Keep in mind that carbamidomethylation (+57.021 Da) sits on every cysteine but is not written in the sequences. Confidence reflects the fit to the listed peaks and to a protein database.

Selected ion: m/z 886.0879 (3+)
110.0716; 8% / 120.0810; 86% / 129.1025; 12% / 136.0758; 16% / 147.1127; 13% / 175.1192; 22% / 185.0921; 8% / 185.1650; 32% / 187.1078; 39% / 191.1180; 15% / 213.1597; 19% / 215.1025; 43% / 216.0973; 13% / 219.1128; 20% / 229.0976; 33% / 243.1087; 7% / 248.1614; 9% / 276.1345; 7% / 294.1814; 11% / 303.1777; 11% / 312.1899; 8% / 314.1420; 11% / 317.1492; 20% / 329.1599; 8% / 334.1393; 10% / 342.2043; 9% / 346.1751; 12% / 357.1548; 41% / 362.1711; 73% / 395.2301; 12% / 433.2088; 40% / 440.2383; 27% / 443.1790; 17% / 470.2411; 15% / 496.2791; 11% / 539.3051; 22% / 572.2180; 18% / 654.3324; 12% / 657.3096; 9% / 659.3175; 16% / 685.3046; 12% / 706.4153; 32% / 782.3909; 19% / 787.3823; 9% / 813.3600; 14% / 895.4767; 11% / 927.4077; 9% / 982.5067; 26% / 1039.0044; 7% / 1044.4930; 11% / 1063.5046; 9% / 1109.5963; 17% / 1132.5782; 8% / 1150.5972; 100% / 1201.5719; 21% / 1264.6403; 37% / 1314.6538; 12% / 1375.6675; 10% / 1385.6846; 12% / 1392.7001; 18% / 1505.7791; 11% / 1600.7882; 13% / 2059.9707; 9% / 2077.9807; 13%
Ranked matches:
* DVFAFPSEEELQNPASLQDVHQR	good, 90%
Chemical formula: C116H174N32O40; Observed mass: 2655.242 Da; Termini: one end was not made by the enzyme; Residues whose order the peaks leave open: D1-V2, P6-E10, P14-A15
Marked peaks: 1150.5972 y10 | 120.0810 imm F | 362.1711 b3 | 215.1025 b2 | 433.2088 b4 | 187.1078 a2 | 1264.6403 y11 | 440.2383 y3 | 982.5067 y8 | 539.3051 y4 | 175.1192 y1 | 219.1128 FA internal | 782.3909 y6 | 1392.7001 y12 | 572.2180 PSEEE internal | 443.1790 PSEE internal | 659.3175 b6-18 | 191.1180 FA-28 internal | 685.3046 PSEEEL internal | 654.3324 y5 | 895.4767 y7 | 303.1777 y2 | 1505.7791 y13 | 1375.6675 y12-17 | 2059.9707 y18-17 | 110.0716 imm H | 185.0921 PS internal | 1132.5782 y10-18 | 1039.0044 y18^2 | 243.1087 QN internal

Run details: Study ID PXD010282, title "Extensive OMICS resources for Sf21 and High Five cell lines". The study covers Spodoptera frugiperda and Trichoplusia ni. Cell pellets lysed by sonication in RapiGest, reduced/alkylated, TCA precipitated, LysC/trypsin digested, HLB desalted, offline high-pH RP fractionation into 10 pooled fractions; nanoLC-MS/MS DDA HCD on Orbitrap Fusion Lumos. Sample conditions: strain: Sf21; material: cells; extract: tryptic peptides, high pH reversed-phase prefractionated; method: MaxQuant Andromeda peak list, HCD FTMS. Enzymatic digestion was performed using trypsin. Processing: isotope clusters collapsed and converted to charge 1; other peaks left as measured.